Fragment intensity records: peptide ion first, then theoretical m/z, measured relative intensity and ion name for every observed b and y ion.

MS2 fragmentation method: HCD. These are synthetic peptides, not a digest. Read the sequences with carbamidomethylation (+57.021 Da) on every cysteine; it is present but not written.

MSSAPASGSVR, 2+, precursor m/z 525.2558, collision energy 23
```
673.363 100 "y(7)"
337.185 26 "y(7) 2+"
831.432 25 "y(9)"
219.080 20 "b(2)"
377.149 20 "b(4)"
918.464 12 "y(10)"
744.400 8 "y(8)"
306.112 6 "b(3)"
372.704 4 "y(8) 2+"
505.273 4 "y(5)"
576.310 4 "y(6)"
416.220 3 "y(9) 2+"
418.241 3 "y(4)"
459.736 3 "y(10) 2+"
```

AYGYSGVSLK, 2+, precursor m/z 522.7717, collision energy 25
```
810.436 100 "y(8)"
235.108 36 "b(2)"
590.351 21 "y(6)"
487.253 16 "y(9) 2+"
292.129 12 "b(3)"
753.414 10 "y(7)"
503.319 6 "y(5)"
347.229 4 "y(3)"
973.499 3 "y(9)"
147.113 2 "y(1)"
455.193 2 "b(4)"
260.197 1 "y(2)"
```

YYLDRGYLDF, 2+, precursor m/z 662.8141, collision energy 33
```
998.494 100 "y(8)"
166.086 48 "y(1)"
281.113 36 "y(2)"
931.431 34 "b(7)"
1159.542 34 "b(9)"
1044.515 29 "b(8)"
885.410 27 "y(7)"
327.134 23 "b(2)"
1161.557 22 "y(9)"
768.367 11 "b(6)"
770.383 9 "y(6)"
711.346 6 "b(5)"
394.197 1 "y(3)"
```

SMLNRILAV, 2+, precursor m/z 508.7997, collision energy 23
```
828.476 100 "b(7)"
798.520 87 "y(7)"
189.123 78 "y(2)"
899.513 51 "b(8)"
219.080 40 "b(2)"
715.392 36 "b(6)"
685.436 33 "y(6)"
450.260 32 "b(8) 2+"
118.086 26 "y(1)"
414.742 18 "b(7) 2+"
399.763 11 "y(7) 2+"
358.200 10 "b(6) 2+"
602.308 10 "b(5)"
302.207 9 "y(3)"
332.164 8 "b(3)"
571.393 5 "y(5)"
465.284 3 "y(8) 2+"
301.658 2 "b(5) 2+"
```